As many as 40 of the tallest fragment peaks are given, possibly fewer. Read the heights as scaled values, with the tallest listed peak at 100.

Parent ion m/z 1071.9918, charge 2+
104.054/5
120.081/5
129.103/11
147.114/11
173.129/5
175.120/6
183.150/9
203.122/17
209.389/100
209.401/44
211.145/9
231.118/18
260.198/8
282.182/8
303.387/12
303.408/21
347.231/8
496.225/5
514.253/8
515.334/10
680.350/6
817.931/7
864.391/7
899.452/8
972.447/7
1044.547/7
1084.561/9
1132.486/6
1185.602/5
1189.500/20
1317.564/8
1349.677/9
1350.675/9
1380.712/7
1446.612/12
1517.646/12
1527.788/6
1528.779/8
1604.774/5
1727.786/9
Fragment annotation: 147.114 is y1 +K; 260.198 is y2 +I; 347.231 is y3 +S; 972.447 is y9; 1132.486 is y10 +C[Carbamidomethyl]; 1189.500 is y11 +G; 1317.564 is y12 +Q; 1446.612 is y13 +E; 1517.646 is y14 +A; 1727.786 is y16 +PL; 864.391 is y16^2; 231.118 is b2 +MV; 129.103 is y1-18; 496.225 is b5-17; 680.350 is b7-17; 203.122 is a2; 282.182 is PLA internal; 104.054 is M immonium; 120.081 is F immonium
ID: MVANPLAEQGC[Carbamidomethyl]SC[Carbamidomethyl]GSSFSIK (prob. 99%)
Modified residues: carbamidomethylation on C11 and carbamidomethylation on C13; Chemical formula: C88H143N25O31S3; Mass error: +6.8 ppm; Cleavages seen: 11 of 19; Protein: Iron-sulfur cluster assembly 2 homolog, mitochondrial (Dmel\CG13623, Q9VC65); Protein positions: 119-138; Order not fixed by the main ion series: M1-V2, A3-N4, P5-L6, S12-F17

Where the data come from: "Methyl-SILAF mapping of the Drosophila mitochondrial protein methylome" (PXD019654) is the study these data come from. Taxon: Drosophila melanogaster. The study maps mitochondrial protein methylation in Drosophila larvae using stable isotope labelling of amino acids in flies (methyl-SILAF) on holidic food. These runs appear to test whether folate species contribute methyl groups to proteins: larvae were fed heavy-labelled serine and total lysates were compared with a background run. enzyme=trypsin. Fragmentation technique: HCD.